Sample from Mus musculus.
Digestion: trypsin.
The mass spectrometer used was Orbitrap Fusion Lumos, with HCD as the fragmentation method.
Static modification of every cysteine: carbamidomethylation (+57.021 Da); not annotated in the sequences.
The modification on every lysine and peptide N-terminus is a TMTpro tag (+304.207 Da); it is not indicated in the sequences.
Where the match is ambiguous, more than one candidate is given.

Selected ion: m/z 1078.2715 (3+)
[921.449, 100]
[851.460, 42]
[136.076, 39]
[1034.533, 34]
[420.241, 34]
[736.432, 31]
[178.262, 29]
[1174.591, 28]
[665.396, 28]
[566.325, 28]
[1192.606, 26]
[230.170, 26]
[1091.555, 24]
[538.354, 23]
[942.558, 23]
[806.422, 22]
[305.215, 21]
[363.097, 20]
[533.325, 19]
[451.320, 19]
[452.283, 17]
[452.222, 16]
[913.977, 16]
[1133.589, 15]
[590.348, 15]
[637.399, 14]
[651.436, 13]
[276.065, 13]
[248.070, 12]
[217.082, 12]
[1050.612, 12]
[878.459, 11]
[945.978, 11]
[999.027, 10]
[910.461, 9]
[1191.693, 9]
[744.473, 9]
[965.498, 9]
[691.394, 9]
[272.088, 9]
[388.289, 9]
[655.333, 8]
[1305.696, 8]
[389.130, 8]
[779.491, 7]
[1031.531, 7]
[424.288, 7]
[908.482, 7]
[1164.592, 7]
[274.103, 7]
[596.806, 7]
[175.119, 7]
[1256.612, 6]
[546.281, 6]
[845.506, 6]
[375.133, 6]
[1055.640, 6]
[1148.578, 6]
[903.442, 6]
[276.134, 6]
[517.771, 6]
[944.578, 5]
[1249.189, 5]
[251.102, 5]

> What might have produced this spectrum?
FNVAN(+0.98)GGPAPDVVSDKIYQISK (confident)

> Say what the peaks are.
136.076 immonium Y, 305.215 tag ion, 424.288 a1, 451.320 y1, 452.283 b1, 538.354 y2, 566.325 b2, 637.399 a3, 651.436 y3, 665.396 b3, 736.432 b4, 744.473 y7^2+, 779.491 y4, 845.506 y9^2+, 851.460 b5, 908.482 b6, 942.558 y5, 944.578 y11^2+, 965.498 b7, 1050.612 y13^2+, 1055.640 y6, 1133.589 b9, 1191.693 y17^2+, 1249.189 y18^2+

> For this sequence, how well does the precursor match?
-1.1 ppm, based on a calculated m/z of 1078.2726.

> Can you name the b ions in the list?
b1, b2, b3, b4, b5, b6, b7 and b9.